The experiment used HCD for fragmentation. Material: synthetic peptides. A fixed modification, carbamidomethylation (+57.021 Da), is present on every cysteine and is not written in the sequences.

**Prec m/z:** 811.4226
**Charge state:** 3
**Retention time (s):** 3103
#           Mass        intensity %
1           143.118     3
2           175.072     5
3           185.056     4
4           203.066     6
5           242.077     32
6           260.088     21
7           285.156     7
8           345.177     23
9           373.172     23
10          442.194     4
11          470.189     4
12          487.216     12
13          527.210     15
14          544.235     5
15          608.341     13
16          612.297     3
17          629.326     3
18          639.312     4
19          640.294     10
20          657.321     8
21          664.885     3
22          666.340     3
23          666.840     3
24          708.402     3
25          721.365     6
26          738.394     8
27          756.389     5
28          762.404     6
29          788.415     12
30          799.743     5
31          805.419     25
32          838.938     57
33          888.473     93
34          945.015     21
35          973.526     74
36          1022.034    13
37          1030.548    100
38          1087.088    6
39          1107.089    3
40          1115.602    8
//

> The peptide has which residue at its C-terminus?
K, lysine.

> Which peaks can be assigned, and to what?
762.404 → y6
608.341 → y10^2+
664.885 → y11^2+ +I
708.402 → y12^2+ +S
788.415 → y13^2+ +C
838.938 → y14^2+ +T
888.473 → y15^2+ +V
945.015 → y16^2+ +L
973.526 → y17^2+ +G
1030.548 → y18^2+ +N
1087.088 → y19^2+ +L
1115.602 → y20^2+ +G
203.066 → b2 +DS
260.088 → b3 +G
373.172 → b4 +L
487.216 → b5 +N
544.235 → b6 +G
657.321 → b7 +L
756.389 → b8 +V
1022.034 → y18-NH3^2+
1107.089 → y20-NH3^2+
185.056 → b2-H2O
242.077 → b3-H2O
470.189 → b5-NH3
527.210 → b6-NH3
639.312 → b7-H2O
640.294 → b7-NH3
175.072 → a2
345.177 → a4
629.326 → a7
805.419 → prec-H2O^3+
285.156 → internal GLN

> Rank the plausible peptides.
1) DSGLNGLVTCSIPRSLPFELEK [0.99]

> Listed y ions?
y6, y10, y11, y12, y13, y14, y15, y16, y17, y18, y19 and y20.

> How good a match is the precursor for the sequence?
+1.7 ppm, based on a calculated m/z of 811.4212.